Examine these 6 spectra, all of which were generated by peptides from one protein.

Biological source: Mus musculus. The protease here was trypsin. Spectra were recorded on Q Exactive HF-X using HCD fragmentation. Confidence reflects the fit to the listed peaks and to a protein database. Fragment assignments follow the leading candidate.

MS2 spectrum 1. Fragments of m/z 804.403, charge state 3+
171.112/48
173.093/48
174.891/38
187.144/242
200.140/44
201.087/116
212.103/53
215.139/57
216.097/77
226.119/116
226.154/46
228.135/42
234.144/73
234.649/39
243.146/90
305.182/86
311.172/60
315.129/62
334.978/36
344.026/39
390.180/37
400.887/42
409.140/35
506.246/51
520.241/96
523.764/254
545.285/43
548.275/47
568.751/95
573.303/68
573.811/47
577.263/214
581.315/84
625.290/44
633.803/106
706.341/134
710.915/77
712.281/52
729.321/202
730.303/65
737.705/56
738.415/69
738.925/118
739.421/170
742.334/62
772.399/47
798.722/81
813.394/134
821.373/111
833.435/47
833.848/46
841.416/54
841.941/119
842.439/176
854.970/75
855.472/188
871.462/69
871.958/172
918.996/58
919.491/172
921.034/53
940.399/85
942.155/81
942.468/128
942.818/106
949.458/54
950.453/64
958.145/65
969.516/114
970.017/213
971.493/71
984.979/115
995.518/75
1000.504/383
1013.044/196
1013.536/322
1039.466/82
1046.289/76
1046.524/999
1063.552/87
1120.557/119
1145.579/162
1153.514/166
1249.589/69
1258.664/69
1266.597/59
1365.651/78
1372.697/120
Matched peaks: a2 = 173.093 | b2 = 201.087 | internal PN = 212.103 | internal GTG = 216.097 | internal PK = 226.154 | y2 = 234.144 | y3 = 305.182 | internal PNV = 311.172 | b3 = 315.129 | b10^2+ = 520.241 | y10^2+ = 523.764 | y5 = 548.275 | b11-NH3^2+ = 568.751 | y11^2+ = 573.303 | b11^2+ = 577.263 | b12-NH3^2+ = 625.290 | b12^2+ = 633.803 | y7 = 706.341 | b7-NH3 = 712.281 | b7 = 729.321 | y21^3+ = 737.705 | precursor-NH3^3+ = 798.722 | y8 = 821.373 | y16-NH3^2+ = 833.435 | y16^2+ = 841.941 | y16^2+ iso1 = 842.439 | b9 = 940.399 | y9 = 949.458 | y19^2+ = 984.979 | b10 = 1039.466 | y10 = 1046.524 | y11 = 1145.579 | b11 = 1153.514 | b12-NH3 = 1249.589 | y12 = 1258.664 | b12 = 1266.597 | b13 = 1365.651 | y13 = 1372.697
Rank 1: AENKGNDPNVNIVPKDGTGWASK
Estimated confidence: 0.99
Next best: -

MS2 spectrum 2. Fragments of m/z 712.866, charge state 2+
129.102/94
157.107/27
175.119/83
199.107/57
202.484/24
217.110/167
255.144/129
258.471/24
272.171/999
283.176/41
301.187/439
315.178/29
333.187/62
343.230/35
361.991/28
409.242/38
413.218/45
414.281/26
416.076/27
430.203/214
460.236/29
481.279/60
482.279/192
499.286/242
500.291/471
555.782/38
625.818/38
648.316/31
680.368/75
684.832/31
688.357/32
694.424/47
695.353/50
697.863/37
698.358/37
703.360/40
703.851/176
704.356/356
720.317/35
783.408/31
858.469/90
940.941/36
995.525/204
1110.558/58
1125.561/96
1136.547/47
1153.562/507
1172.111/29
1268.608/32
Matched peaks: y1-H2O = 157.107 | y1 = 175.119 | y2-NH3 = 255.144 | y2 = 272.171 | b3 = 315.178 | b4 = 430.203 | b9-H2O^2+ = 460.236 | y10^2+ = 555.782 | b12^2+ = 625.818 | y6 = 688.357 | precursor-H2O^2+ = 703.851 | precursor-NH3^2+ = 704.356 | y8 = 858.469 | y9 = 995.525 | y10 = 1110.558 | a11 = 1125.561 | b11-NH3 = 1136.547 | b11 = 1153.562
Rank 1: SARDHGISLSEPR
Estimated confidence: 0.99
Next best: -

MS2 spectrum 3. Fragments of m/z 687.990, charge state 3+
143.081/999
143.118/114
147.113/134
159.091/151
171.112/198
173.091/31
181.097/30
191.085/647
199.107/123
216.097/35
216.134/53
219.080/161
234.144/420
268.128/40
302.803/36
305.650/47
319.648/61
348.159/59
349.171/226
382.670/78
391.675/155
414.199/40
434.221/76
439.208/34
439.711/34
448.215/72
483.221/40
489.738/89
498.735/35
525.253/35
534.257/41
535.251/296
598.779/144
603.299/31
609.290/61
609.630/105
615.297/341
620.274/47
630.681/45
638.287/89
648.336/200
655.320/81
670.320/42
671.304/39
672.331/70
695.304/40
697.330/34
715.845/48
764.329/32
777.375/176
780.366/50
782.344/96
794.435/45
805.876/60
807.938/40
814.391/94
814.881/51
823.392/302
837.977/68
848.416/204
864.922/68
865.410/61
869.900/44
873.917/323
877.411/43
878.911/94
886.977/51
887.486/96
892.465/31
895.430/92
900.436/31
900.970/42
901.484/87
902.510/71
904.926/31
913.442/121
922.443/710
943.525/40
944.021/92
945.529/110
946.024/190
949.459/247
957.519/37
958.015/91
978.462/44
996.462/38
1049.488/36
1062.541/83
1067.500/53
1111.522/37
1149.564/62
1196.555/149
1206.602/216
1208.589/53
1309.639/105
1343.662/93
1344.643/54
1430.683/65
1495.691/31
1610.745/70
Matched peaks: y1 = 147.113 | immonium W = 159.091 | internal PT-CO = 171.112 | internal TA = 173.091 | internal PT-H2O = 181.097 | a2 = 191.085 | internal PT = 199.107 | internal SQ = 216.097 | y2-H2O = 216.134 | b2 = 219.080 | y2 = 234.144 | y4^2+ = 268.128 | y3 = 349.171 | internal PTSQ = 414.199 | y4 = 535.251 | b12-H2O^2+ = 598.779 | y17^3+ = 615.297 | internal PTSQSH = 638.287 | y5 = 648.336 | y12^2+ = 672.331 | y13^2+ = 715.845 | y6 = 777.375 | y15-H2O^2+ = 814.391 | y15-NH3^2+ = 814.881 | y15^2+ = 823.392 | y7 = 848.416 | y16-H2O^2+ = 864.922 | y16-NH3^2+ = 865.410 | y16^2+ = 873.917 | y17-H2O^2+ = 913.442 | y17^2+ = 922.443 | y8 = 949.459 | y9 = 1062.541 | y10 = 1149.564 | y11 = 1206.602 | y12 = 1343.662 | y13 = 1430.683
Rank 1: SMPTSQSHGSLTAELWDSK
Estimated confidence: 0.99
Next best: -

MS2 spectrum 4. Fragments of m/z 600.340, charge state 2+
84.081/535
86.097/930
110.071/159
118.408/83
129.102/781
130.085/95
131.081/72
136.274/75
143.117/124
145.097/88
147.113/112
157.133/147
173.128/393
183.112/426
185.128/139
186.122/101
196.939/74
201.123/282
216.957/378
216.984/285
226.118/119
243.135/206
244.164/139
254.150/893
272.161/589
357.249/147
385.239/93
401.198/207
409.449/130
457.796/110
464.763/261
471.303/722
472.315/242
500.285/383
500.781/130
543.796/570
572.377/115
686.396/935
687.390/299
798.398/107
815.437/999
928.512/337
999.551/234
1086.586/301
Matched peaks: immonium K-NH3 = 84.081 | immonium L/I = 86.097 | y1-H2O = 129.102 | y1-NH3 = 130.085 | y1 = 147.113 | internal AL-CO = 157.133 | a2 = 173.128 | b2-H2O = 183.112 | internal AL = 185.128 | b2 = 201.123 | internal QP = 226.118 | internal LE = 243.135 | a3 = 244.164 | b3-H2O = 254.150 | b3 = 272.161 | a4 = 357.249 | b4 = 385.239 | y8^2+ = 464.763 | y4 = 471.303 | y9^2+ = 500.285 | y10^2+ = 543.796 | y6 = 686.396 | y7-NH3 = 798.398 | y7 = 815.437 | y8 = 928.512 | y9 = 999.551 | y10 = 1086.586
Rank 1: ISALESQPARK
Estimated confidence: 0.99
Next best: -

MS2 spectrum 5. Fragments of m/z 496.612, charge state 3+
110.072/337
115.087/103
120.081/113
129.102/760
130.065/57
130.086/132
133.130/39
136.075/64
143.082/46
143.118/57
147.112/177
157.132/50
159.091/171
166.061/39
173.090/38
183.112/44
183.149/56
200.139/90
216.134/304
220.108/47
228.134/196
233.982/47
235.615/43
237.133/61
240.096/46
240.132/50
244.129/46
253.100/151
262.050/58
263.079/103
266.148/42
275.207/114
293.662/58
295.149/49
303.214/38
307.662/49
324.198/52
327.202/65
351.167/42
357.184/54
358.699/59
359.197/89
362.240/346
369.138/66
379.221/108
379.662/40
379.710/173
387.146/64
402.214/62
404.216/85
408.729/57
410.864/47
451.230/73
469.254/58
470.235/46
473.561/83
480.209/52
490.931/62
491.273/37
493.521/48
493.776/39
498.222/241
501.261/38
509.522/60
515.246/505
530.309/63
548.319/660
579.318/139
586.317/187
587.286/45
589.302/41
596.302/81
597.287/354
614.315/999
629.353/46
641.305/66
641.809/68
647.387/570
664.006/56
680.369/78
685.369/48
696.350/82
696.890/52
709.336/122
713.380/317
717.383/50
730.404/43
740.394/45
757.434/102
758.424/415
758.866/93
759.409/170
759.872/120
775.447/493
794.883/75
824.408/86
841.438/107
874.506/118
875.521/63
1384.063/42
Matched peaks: y1-H2O = 129.102 | y1-NH3 = 130.086 | y1 = 147.112 | immonium W = 159.091 | internal QV-CO = 200.139 | internal SK = 216.134 | internal QV = 228.134 | b2-H2O = 240.132 | y4-NH3^2+ = 266.148 | y2 = 275.207 | b5^2+ = 307.662 | y5^2+ = 324.198 | internal QVV = 327.202 | a3 = 359.197 | y3 = 362.240 | y6-H2O^2+ = 379.221 | y6-NH3^2+ = 379.710 | internal WSK = 402.214 | precursor-NH3^3+ = 490.931 | b4-NH3 = 498.222 | b4 = 515.246 | y4-H2O = 530.309 | y4 = 548.319 | a5 = 586.317 | b5-H2O = 596.302 | b5-NH3 = 597.287 | b5 = 614.315 | y5 = 647.387 | y11^2+ = 680.369 | b6-NH3 = 696.350 | b6 = 713.380 | y6-H2O = 757.434 | y6-NH3 = 758.424 | y6 = 775.447 | b7-NH3 = 824.408 | b7 = 841.438 | y7 = 874.506
Rank 1: KEEQVVQVWSKK
Estimated confidence: 0.99
Next best: -

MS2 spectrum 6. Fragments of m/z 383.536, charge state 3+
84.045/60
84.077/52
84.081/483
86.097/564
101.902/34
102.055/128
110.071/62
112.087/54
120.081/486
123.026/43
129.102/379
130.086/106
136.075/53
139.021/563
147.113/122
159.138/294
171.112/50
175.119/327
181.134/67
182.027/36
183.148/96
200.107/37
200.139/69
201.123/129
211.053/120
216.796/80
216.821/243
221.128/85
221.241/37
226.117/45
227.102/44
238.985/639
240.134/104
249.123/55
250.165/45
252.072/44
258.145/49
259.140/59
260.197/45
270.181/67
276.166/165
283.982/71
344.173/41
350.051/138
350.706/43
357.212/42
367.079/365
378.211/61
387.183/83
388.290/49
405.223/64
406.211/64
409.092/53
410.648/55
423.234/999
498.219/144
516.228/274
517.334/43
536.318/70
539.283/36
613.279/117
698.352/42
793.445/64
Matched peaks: immonium E-H2O = 84.045 | immonium K-NH3 = 84.081 | immonium L/I = 86.097 | immonium E = 102.055 | immonium R-NH3 = 112.087 | immonium F = 120.081 | y1 = 175.119 | b2-H2O = 240.134 | b2 = 258.145 | y2-NH3 = 259.140 | y2 = 276.166 | b3 = 387.183 | y3-H2O = 405.223 | y3-NH3 = 406.211 | y3 = 423.234 | b4-H2O = 498.219 | b4 = 516.228 | y4 = 536.318 | b5 = 613.279
Rank 1: KEEEPIFTR
Estimated confidence: 0.99
Next best: -

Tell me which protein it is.
Protein PRRC2C (Prrc2c, Q3TLH4).